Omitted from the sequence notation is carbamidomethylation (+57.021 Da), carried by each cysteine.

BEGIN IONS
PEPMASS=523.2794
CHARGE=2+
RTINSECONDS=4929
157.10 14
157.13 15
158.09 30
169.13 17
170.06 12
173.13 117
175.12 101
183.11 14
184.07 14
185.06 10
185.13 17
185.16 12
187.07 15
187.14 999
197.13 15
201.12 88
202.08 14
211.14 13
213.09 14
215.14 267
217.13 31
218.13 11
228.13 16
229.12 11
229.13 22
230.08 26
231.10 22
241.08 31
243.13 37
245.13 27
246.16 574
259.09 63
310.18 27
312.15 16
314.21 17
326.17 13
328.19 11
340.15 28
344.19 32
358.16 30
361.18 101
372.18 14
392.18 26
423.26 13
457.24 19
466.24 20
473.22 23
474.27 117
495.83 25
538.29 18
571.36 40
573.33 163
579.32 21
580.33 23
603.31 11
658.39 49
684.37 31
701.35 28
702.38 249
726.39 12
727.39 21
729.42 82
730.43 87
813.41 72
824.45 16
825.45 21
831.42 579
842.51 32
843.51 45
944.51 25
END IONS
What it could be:
* TLEEVLDAR: 99%
Modified residues: none
Theoretical neutral mass: 1044.5451 Da
From protein: Crotonyl-CoA reductase (ccrA, Q5LXF6)
Position in protein: 419-427
Organism: Ruegeria pomeroyi
Precursor neutral mass: 1044.544 Da
Identified fragments: 175.12 y1 | 246.16 y2 | 361.18 y3 | 474.27 y4 | 573.33 y5 | 702.38 y6 | 831.42 y7 | 944.51 y8 | 215.14 b2 | 473.22 b4 | 158.09 y1-NH3 | 229.13 y2-NH3 | 457.24 y4-NH3 | 684.37 y6-H2O | 813.41 y7-H2O | 197.13 b2-H2O | 326.17 b3-H2O | 187.14 a2 | 187.07 int DA | 201.12 int EV-CO | 229.12 int EV | 231.10 int EE-CO | 241.08 int EE-H2O | 243.13 int LE | 259.09 int EE | 328.19 int VLD | 340.15 int EEV-H2O | 358.16 int EEV | 372.18 int LEE

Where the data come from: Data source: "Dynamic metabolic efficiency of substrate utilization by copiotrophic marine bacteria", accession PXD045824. Organisms in this study: Alteromonas macleodii and Ruegeria pomeroyi DSS-3. Experimental condition: strain: DSS-3; material: cells; medium: acetate. Digestion: trypsin. Measurements were performed with Orbitrap Fusion as the instrument.